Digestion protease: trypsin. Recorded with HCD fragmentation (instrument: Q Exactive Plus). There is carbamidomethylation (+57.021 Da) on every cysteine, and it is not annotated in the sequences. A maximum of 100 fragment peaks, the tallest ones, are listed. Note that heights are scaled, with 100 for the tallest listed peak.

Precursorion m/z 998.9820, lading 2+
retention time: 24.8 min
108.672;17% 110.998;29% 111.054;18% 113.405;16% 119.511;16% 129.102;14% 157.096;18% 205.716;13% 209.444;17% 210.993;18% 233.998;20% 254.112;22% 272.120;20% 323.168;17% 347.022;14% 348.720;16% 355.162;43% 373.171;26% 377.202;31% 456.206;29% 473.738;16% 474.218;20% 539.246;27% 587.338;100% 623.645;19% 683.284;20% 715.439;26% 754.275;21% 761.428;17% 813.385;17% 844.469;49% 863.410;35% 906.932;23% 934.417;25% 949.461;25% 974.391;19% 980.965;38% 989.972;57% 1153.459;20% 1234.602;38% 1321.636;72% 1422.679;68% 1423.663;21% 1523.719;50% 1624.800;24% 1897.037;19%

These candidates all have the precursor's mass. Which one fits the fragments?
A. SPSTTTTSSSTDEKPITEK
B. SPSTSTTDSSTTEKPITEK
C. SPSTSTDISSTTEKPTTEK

Option A: SPSTTTTSSSTDEKPITEK. Matches (b and y ions) = 14 for A, 9 for B and 7 for C.

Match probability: 0.99
Matched peaks:
377.202: y3
587.338: y5
715.439: y6
844.469: y7
1234.602: y11
1321.636: y12
1422.679: y13
1523.719: y14
1624.800: y15
863.410: y16 2+
906.932: y17 2+
272.120: b3
373.171: b4
474.218: b5
1153.459: b12
129.102: y1-H2O
254.112: b3-H2O
355.162: b4-H2O
456.206: b5-H2O
157.096: a2
989.972: precursor-H2O 2+